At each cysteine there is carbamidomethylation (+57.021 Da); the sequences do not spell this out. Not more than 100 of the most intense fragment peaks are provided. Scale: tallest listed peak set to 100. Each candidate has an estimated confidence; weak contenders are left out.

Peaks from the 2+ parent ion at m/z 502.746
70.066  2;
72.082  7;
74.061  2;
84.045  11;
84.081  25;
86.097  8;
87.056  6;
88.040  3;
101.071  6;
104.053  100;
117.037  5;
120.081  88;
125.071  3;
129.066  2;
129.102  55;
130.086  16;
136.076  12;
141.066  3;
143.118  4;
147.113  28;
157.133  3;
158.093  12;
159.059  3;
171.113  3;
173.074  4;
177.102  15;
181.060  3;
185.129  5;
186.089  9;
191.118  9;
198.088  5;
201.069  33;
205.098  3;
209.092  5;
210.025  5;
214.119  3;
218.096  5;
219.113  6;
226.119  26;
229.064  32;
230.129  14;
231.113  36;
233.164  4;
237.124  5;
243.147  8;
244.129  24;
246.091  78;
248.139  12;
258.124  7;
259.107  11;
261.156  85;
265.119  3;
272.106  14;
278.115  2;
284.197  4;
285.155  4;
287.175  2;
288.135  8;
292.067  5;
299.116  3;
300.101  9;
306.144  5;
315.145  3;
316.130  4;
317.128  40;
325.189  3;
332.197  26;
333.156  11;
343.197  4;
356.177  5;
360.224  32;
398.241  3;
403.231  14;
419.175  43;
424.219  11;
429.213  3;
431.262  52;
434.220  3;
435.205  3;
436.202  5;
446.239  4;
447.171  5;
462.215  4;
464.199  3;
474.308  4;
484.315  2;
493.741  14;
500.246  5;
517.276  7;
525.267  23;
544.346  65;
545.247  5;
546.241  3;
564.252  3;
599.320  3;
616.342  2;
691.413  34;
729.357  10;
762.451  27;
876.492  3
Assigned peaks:
ion	m/z
y1 +K	147.113
y2 +N	261.156
y3 +Y	424.219
y4 +T	525.267
y6 +GF	729.357
b3 +QFG	333.156
y1-H2O	129.102
y1-NH3	130.086
y2-H2O	243.147
y2-NH3	244.129
y6-H2O²⁺	356.177
b2-H2O	258.124
b2-NH3	259.107
b3-H2O	315.145
b3-NH3	316.130
b4-H2O	462.215
a1	101.071
a2	248.139
precursor-H2O²⁺	493.741
int. GFT-H2O	288.135
int. GFT	306.144
T immonium	74.061
Q-NH3 immonium	84.045
K-NH3 immonium	84.081
N immonium	87.056
F immonium	120.081
Y immonium	136.076
Leading candidate: QFGFTYNK
Reliability: almost certain
Molecular formula: C48H65N11O13
Calculated monoisotopic mass: 1003.4763 Da
Share of listed intensity explained: 35%
Order taken from the database: Q1-F2

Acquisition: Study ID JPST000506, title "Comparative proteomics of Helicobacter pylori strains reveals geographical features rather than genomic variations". Conditions of this sample: organism: Helicobacter pylori. The proteins had been digested by trypsin.